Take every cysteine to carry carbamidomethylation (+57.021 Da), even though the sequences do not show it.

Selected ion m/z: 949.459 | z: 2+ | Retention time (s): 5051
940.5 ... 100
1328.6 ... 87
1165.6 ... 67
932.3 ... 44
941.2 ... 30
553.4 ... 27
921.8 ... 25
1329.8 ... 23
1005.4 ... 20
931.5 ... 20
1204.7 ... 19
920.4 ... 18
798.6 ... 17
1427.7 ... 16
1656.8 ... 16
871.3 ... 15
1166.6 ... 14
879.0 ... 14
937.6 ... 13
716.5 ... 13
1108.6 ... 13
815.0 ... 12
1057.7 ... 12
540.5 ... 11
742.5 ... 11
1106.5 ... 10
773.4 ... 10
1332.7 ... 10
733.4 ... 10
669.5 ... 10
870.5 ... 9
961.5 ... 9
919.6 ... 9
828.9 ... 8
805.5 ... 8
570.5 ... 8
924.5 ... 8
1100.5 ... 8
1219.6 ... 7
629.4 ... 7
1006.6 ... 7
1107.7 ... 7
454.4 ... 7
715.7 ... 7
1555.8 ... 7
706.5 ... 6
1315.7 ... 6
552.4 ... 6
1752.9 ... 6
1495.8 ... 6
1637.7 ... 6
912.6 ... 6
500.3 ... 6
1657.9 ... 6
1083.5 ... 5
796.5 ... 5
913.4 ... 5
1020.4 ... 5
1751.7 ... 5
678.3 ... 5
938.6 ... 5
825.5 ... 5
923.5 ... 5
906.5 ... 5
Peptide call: QITQVYGFYEECLNK(+6)
ID confidence: very strong, 99%
Calculated monoisotopic mass: 1896.9023 Da | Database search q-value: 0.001 | Taxon: Saccharomyces cerevisiae | Order taken from the database: Q1-I2, C12-K15
Identified fragments: 454.4 b4-NH3, 540.5 y4, 552.4 b5-H2O, 553.4 b5-NH3, 570.5 b5, 669.5 y5, 715.7 b6-H2O, 716.5 b6-NH3, 733.4 b6, 773.4 b7-NH3, 798.6 y6, 828.9 y13^2+, 919.6 b8-H2O, 920.4 b8-NH3, 937.6 b8, 938.6 b8 M+1, 940.5 p-H2O^2+, 961.5 y7, 1083.5 b9-NH3, 1100.5 b9, 1108.6 y8, 1165.6 y9, 1166.6 y9 M+1, 1328.6 y10, 1329.8 y10 M+1, 1427.7 y11, 1555.8 y12, 1656.8 y13, 1657.9 y13 M+1

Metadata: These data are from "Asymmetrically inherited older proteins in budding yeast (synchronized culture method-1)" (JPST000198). The sample comes from Saccharomyces cerevisiae. Experimental condition: material: mother cells; treatment: alpha-factor synchronization; time: one cell cycle after G1 release; fraction: fraction 5. For digestion, trypsin was used. Data acquired on LTQ Orbitrap. The fragment scans are low resolution (about ±0.5 m/z).